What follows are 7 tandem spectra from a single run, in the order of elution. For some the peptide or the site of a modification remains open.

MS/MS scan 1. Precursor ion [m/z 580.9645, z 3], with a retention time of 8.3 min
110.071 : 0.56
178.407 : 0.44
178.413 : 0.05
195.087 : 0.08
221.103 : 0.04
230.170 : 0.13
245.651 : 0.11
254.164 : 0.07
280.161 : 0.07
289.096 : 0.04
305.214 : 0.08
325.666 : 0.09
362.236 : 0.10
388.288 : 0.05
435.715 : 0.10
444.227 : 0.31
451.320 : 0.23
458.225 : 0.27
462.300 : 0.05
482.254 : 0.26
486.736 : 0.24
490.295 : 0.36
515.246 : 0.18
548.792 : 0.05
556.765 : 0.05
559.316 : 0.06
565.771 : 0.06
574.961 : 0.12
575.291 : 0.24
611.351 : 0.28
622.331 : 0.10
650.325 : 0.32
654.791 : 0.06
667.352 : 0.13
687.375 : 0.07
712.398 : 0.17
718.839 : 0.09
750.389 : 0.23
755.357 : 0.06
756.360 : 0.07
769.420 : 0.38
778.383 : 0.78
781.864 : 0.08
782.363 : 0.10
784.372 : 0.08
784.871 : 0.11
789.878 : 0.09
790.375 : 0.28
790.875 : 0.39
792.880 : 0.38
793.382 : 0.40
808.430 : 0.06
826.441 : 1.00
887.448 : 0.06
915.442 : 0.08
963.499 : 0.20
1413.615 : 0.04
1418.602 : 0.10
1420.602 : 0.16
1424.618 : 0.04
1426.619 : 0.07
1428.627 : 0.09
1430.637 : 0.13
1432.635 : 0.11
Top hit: [TMTpro]-GQC[Carbamidomethyl]QHGGTC[Carbamidomethyl]K[TMTpro] [0.99]
Peaks accounted for:
imm(H)	110.071
HG internal	195.087
QC[Carbamidomethyl] internal	289.096
whole tag	305.214
b1	362.236
y1	451.320
b5^2+	458.225
a2	462.300
y6^2+	482.254
b6^2+	486.736
b2	490.295
b7^2+	515.246
b8-H2O^2+	556.765
b8^2+	565.771
p-H2O^3+	574.961
p-NH3^3+	575.291
y2	611.351
a3	622.331
b3	650.325
y3	712.398
a4	750.389
y4	769.420
b4	778.383
y5-H2O	808.430
y5	826.441
a5	887.448
b5	915.442
y6	963.499

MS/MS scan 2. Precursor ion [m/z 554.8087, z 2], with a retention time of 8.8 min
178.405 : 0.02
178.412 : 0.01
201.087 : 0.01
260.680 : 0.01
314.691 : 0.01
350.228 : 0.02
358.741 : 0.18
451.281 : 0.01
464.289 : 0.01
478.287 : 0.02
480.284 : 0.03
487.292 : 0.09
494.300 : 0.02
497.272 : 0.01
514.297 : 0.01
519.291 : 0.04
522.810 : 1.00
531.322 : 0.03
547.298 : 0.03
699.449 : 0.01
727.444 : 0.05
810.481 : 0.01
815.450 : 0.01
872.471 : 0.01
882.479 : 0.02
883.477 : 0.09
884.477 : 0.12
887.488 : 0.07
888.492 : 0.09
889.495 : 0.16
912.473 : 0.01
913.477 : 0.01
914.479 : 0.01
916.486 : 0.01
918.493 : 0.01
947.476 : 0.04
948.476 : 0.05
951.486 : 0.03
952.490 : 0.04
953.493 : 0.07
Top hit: [TMTpro]-SRPVM[Oxidation]QA [0.60]
Peaks accounted for:
y2-NH3	201.087
y5-CH4SO	497.272
p-CH4SO^2+	522.810
b2-NH3	531.322
b4-NH3	727.444

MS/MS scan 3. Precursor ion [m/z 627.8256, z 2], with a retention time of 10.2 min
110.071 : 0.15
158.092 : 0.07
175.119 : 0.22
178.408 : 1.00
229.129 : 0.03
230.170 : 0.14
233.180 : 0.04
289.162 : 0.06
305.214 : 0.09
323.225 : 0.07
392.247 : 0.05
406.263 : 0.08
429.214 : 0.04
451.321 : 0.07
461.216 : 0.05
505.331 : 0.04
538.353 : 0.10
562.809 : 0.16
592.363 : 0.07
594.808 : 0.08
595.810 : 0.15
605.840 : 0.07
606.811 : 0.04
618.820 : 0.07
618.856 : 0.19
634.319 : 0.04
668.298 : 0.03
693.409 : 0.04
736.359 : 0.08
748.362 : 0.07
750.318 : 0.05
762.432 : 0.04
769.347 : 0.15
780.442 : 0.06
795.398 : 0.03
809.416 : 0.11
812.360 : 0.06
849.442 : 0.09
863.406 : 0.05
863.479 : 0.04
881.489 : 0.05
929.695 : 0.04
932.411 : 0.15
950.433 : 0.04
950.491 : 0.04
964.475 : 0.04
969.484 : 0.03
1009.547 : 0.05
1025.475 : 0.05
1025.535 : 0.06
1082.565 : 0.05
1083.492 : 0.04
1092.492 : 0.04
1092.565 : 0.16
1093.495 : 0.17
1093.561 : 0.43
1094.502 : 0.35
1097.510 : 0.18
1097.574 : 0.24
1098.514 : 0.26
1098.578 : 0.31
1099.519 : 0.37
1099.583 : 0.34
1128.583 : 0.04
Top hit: [TMTpro]-SISC[Carbamidomethyl]GPSSR [0.90]
Peaks accounted for:
y1-NH3	158.092
y1	175.119
whole tag	305.214
b1	392.247
y4-NH3	429.214
b2	505.331
b3	592.363
p-H2O^2+	618.820
y7	750.318
b5	809.416
y8	863.406

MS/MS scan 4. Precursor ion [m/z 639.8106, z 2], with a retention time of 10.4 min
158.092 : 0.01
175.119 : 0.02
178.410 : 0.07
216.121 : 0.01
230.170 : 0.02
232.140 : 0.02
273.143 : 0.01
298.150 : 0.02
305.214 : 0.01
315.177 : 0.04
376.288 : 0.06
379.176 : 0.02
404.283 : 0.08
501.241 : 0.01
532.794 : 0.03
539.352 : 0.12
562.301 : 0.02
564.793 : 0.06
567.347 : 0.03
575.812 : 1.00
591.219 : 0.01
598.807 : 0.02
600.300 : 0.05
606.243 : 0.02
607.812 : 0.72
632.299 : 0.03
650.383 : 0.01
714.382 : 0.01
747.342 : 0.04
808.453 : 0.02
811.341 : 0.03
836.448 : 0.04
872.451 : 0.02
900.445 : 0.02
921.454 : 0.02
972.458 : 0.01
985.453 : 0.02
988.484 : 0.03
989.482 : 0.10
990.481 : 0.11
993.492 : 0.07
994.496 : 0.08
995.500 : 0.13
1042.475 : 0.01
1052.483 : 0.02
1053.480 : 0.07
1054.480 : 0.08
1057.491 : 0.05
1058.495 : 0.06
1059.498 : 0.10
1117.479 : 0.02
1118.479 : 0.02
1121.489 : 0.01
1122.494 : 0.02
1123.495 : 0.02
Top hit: [TMTpro]-VYM[Oxidation]GEM[Oxidation]GR [0.90]
Peaks accounted for:
y1-NH3	158.092
y1	175.119
y2	232.140
whole tag	305.214
y3-CH4SO	315.177
a1	376.288
y3	379.176
b1	404.283
y5-CH4SO	501.241
a2	539.352
b2	567.347
p-CH4SO^2+	607.812
b3-CH4SO	650.383
b3	714.382
y7-CH4SO	811.341
b5-CH4SO	836.448
a5	872.451
b5	900.445

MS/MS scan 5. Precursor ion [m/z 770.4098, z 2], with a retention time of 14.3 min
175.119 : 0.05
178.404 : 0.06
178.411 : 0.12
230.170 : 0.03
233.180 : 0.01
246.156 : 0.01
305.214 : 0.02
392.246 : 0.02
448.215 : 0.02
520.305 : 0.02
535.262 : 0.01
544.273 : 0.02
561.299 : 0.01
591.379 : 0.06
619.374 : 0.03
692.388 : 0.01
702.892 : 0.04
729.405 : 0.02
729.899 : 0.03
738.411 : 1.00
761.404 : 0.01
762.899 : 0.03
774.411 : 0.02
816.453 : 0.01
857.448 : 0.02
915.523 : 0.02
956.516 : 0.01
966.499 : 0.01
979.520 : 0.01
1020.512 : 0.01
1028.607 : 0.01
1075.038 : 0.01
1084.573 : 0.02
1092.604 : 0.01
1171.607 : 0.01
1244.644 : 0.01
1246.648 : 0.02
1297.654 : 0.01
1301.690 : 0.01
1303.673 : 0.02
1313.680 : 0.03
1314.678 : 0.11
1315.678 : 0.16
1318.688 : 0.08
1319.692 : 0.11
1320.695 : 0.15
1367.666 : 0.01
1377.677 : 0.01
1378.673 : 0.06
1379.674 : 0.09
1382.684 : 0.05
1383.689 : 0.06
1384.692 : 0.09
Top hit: [TMTpro]-SQVM[Oxidation]NVIGSER [0.90]
Peaks accounted for:
y1	175.119
whole tag	305.214
b1	392.246
y4	448.215
b2	520.305
y5-NH3	544.273
y5	561.299
a3	591.379
b3	619.374
p-CH4SO^2+	738.411
p-H2O^2+	761.404
y7	774.411
b5-CH4SO	816.453
y8-CH4SO	857.448
b6-CH4SO	915.523
y9-CH4SO	956.516
b6	979.520
y9	1020.512
b7-CH4SO	1028.607
y10-CH4SO	1084.573
b7	1092.604

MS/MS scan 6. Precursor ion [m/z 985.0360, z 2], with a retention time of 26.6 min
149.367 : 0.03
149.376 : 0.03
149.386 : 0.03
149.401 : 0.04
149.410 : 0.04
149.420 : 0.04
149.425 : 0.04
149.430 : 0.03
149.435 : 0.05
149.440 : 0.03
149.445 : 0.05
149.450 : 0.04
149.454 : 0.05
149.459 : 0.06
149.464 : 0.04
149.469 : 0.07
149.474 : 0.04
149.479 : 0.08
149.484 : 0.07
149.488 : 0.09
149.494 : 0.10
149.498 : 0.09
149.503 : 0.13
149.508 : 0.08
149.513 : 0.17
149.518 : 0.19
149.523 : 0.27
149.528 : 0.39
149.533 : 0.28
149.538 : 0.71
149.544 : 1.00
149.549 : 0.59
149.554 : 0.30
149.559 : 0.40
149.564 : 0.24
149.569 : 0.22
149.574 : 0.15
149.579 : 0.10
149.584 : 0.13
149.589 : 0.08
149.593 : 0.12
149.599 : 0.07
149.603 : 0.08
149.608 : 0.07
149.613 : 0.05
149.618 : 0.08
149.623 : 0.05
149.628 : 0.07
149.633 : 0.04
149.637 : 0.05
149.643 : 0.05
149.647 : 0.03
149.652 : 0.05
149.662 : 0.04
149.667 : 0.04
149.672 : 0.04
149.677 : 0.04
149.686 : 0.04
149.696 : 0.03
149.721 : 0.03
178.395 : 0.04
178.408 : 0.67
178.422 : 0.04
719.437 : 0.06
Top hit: [TMTpro]-SGC[Carbamidomethyl]ALTDAVAPGNK[TMTpro] [0.60]
Peaks accounted for:
y4	719.437

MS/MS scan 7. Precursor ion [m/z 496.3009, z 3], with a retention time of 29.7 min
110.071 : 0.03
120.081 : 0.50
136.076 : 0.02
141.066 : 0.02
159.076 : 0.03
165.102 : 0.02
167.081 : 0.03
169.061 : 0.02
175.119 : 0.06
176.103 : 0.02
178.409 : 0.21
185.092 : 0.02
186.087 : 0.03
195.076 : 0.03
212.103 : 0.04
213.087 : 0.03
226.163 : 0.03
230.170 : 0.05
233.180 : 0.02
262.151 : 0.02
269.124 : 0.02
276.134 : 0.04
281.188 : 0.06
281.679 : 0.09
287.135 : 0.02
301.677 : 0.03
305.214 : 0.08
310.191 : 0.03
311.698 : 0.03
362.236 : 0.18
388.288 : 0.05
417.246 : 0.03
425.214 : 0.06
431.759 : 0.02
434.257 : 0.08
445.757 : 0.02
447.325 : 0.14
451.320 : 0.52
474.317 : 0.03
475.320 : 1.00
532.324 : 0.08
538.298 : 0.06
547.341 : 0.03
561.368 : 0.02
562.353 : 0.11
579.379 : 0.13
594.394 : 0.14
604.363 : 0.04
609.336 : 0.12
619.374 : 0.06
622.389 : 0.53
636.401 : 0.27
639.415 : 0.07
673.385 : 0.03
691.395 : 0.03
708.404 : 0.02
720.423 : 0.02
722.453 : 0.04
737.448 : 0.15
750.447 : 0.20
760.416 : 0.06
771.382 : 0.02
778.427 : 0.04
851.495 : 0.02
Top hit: [TMTpro]-GLFQTGQK[TMTpro] [0.99]
Peaks accounted for:
imm(F)	120.081
TG-H2O internal	141.066
TG internal	159.076
GQ internal	186.087
y1^2+	226.163
QTG-H2O internal	269.124
FQ internal	276.134
y2-NH3^2+	281.679
QTG internal	287.135
whole tag	305.214
y3-NH3^2+	310.191
b1	362.236
a2	447.325
y1	451.320
b2	475.320
y2-H2O	561.368
y2-NH3	562.353
y2	579.379
a3	594.394
y3-NH3	619.374
b3	622.389
y3	636.401
y4-NH3	720.423
a4	722.453
y4	737.448
b4	750.447
b5	851.495

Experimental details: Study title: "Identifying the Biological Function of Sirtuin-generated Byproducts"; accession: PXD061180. The biological source of the sample is Homo sapiens. Sample details: strain: HCT116; material: cell lysate; extract: soluble fraction after 48-58 °C heat gradient; multiplexed treatments: water control, O-acetyl-ADP-ribose, ADP-ribose, nicotinamide, NAD, AMP (1 mM each). The proteins had been digested by trypsin. Instrument: Orbitrap Fusion Lumos (fragmentation by HCD).